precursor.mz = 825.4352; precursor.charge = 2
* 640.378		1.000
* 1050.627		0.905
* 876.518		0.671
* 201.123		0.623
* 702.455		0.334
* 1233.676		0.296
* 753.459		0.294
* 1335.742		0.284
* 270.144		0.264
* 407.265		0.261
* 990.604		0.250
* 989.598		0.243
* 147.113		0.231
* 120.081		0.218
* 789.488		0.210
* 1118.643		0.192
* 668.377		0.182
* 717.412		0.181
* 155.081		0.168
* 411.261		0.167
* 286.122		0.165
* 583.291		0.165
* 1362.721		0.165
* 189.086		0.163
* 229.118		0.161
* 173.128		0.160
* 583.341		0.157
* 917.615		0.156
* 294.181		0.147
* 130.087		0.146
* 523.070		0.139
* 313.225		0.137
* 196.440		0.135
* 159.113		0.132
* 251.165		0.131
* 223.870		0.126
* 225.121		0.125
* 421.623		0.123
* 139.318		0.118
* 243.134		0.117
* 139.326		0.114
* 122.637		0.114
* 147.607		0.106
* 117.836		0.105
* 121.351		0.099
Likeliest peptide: TSVEDELSSPVVLFK (prob. 99%)
Modifications: none
Chemical formula: C74H120N16O26
Calculated mass: 1648.8560 Da
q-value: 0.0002
From protein: Pyridoxal-dependent decarboxylase domain-containing protein 1 (PDXDC1, A0A671V460)
Precursor neutral mass: 1648.856 Da
Ion assignments: 147.113 = y1, 294.181 = y2, 407.265 = y3, 702.455 = y6, 789.488 = y7, 876.518 = y8, 989.598 = y9, 1118.643 = y10, 1233.676 = y11, 1362.721 = y12, 189.086 = b2, 130.087 = y1-NH3, 270.144 = b3-H2O, 120.081 = immonium F, 990.604 = y9 iso1
Looks chimeric with: TVIPGMPTVIPPGLTR (2+), giving 201.123 = b2, 411.261 = b4, 640.378 = y6, 753.459 = y7, 1050.627 = y10, 1335.742 = y13

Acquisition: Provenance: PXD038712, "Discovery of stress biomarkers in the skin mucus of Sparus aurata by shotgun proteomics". Derived from Sparus aurata. Conditions of this sample: material: skin mucus; treatment: hypoxia. The digesting enzyme was trypsin. The measurements were made on Q Exactive.